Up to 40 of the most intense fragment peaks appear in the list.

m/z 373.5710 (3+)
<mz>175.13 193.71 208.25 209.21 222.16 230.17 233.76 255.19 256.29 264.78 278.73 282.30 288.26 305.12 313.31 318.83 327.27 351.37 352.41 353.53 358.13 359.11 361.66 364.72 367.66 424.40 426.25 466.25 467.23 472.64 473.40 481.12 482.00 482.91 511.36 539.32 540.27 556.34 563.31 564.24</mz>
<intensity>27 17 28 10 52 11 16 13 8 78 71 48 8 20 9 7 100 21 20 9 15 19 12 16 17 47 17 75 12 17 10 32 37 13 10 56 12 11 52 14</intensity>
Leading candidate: [+229.1629]-RGLPPPPR (98%)
Molecular formula: C48[13C]4H88N15[15N]O11; Explained intensity: 52%; Backbone bonds with an ion: 6 of 7; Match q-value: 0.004; Order not fixed by the main ion series: none
Peaks accounted for: 175.13 y1, 193.71 b1++, 222.16 b2++, 233.76 y4++, 278.73 b3++, 282.30 y5++, 327.27 b4++, 424.40 b6++, 426.25 b2-NH3, 466.25 y4, 467.23 y4 13C, 556.34 b3, 563.31 y5, 564.24 y5 13C

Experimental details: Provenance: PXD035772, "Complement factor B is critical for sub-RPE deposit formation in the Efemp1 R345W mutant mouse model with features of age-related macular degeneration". Sample organism: Mus musculus. Enzyme used for proteolysis: trypsin. Fragmentation: CID; instrument: Orbitrap Fusion Lumos. Fragment masses are of low resolution, good to about 0.5 m/z.